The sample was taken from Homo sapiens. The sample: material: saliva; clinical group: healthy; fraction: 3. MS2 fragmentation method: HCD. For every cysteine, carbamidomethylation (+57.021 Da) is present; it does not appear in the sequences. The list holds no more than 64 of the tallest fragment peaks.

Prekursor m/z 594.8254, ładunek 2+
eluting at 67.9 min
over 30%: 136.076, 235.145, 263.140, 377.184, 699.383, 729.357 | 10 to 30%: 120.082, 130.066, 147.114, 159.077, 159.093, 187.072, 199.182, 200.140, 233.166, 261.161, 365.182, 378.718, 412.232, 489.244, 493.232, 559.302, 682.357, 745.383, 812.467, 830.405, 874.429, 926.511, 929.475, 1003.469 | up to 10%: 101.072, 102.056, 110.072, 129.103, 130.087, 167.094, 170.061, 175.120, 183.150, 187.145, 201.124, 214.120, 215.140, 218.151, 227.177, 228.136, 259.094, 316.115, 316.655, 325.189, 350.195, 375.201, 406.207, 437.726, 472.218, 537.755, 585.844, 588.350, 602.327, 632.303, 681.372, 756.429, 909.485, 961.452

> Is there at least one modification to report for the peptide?
None.

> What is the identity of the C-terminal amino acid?
Lysine, symbol K.

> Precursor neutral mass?
It comes to 1187.636 Da, via (m/z − 1.00728) × 2.

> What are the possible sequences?
YVNLPINGNGK [99%]

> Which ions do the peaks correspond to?
y1 147.114
y4 375.201
y5 489.244
y6 602.327
y7 699.383
y7(2+) 350.195
y8 812.467
y9 926.511
b2 263.140
b3 377.184
y1-18 129.103
y1-17 130.087
y5-17 472.218
y7-17 682.357
y9-17 909.485
a2 235.145
internal-NL-28 200.140
internal-VN 214.120
internal-NL 228.136
internal-NLP 325.189
immonium Y 136.076